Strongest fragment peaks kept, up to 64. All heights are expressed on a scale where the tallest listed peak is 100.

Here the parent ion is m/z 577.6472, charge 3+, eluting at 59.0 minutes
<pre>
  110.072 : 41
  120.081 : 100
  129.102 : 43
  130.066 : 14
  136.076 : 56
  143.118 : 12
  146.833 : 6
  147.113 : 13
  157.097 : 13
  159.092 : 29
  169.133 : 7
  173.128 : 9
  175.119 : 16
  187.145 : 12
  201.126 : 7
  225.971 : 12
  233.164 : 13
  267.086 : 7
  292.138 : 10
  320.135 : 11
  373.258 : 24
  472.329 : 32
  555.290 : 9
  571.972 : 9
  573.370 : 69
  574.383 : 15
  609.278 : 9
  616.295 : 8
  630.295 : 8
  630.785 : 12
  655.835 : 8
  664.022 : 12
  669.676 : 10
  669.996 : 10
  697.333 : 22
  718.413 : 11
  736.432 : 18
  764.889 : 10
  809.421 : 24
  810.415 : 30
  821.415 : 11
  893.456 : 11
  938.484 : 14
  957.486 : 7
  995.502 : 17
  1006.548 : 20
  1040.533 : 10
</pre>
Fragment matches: 175.119 y_1, 373.258 y_3, 472.329 y_4, 573.370 y_5, 736.432 y_6, 157.097 b_2, 809.421 b_8, 995.502 b_9, 630.295 b_11++, 718.413 y_6-H2O, 129.102 a_2, 571.972 parent-NH3+++, 110.072 immonium H, 136.076 immonium Y, 159.092 immonium W
Rank 1: GVLSHSLDWYTVVVR (prob. 0.99)
Modifications: none; Molecular formula: C80H123N21O22; Calculated mass: 1729.9152 Da; Neutral mass: 1729.920 Da

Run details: The analysed material came from Scophthalmus maximus. Turbot were injected intraperitoneally with PBS, live Edwardsiella piscicida EIB202, or inactivated EIB202 to test how immune stimulation changes the liver lipid droplet proteome. Liver lipid droplets were isolated 48 hours after injection and analysed by label-free quantitative proteomics. The sample: material: liver lipid droplets; time: 48 hours post-injection; treatment: PBS injection (control). Protease: trypsin. Instrument = Q Exactive HF; fragmentation = HCD.